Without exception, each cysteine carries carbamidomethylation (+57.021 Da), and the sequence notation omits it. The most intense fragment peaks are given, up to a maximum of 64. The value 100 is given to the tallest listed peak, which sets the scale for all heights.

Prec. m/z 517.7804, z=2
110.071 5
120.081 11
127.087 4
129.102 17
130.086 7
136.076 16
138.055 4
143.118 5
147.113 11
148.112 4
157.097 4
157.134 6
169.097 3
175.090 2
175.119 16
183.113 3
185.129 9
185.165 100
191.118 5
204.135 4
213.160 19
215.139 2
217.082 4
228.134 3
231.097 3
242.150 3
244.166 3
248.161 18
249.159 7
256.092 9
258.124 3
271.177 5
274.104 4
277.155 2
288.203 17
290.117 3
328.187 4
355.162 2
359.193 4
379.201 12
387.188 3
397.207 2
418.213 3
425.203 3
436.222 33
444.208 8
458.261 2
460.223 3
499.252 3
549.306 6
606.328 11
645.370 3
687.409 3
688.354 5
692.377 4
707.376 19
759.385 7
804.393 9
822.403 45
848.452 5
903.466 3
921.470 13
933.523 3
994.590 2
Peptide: LVN(+0.98)TGIGMTK
Confidence: 0.99
Modifications: deamidation on N3
Calculated monoisotopic mass: 1033.5478 Da
Error: -1.5 ppm
Cleavages seen: 9 of 9
Source protein: Putative heat shock protein HSP 90-beta 4 (HSP90AB4P, Q58FF6)
Species: Homo sapiens
Neutral mass: 1033.546 Da
Fragment annotation: y1 at 147.113; y2 at 248.161; y3 at 379.201; y4 at 436.222; y5 at 549.306; y6 at 606.328; y7 at 707.376; y8 at 822.403; y9 at 921.470; b2 at 213.160; b3 at 328.187; y1-H2O at 129.102; y1-NH3 at 130.086; y4-H2O at 418.213; y8-H2O at 804.393; y9-H2O at 903.466; a2 at 185.165; int(N(+0.98)T) at 217.082; int(GIG) at 228.134; int(N(+0.98)TG-H2O) at 256.092; int(N(+0.98)TG) at 274.104; int(GMT) at 290.117; int(N(+0.98)TGI) at 387.188

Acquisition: In terms of species, the sample is from Homo sapiens. Sample details: clinical group: histologically normal; time: adult; material: liver; extract: basic reversed-phase peptide fractionation; method: basic reversed-phase fractionation, LTQ Orbitrap Elite; fraction: 24. For these spectra the fragmentation method was HCD.